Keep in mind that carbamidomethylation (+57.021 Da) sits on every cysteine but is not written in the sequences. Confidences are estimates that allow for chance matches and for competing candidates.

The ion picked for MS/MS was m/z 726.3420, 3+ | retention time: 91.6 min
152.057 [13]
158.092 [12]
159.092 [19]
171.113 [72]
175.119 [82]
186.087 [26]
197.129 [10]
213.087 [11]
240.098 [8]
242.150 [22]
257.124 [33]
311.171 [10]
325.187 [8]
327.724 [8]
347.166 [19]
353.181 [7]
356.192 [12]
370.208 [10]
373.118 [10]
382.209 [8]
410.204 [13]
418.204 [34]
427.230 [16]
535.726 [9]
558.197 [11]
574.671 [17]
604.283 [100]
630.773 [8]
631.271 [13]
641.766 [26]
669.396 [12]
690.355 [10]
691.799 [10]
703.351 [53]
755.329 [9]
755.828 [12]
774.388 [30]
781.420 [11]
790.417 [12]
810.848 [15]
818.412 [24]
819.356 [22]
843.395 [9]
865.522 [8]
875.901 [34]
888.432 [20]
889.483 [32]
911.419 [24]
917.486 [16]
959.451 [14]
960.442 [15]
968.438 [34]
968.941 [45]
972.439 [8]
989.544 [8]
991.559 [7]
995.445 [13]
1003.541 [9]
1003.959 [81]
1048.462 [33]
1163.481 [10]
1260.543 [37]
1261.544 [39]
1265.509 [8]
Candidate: not identified

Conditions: The study's record names Alteromonas macleodii and Ruegeria pomeroyi DSS-3. Recorded for this sample: strain: DSS-3; material: cells; medium: glucose + acetate. Proteolysis was carried out with trypsin. For these measurements the instrument was Orbitrap Fusion.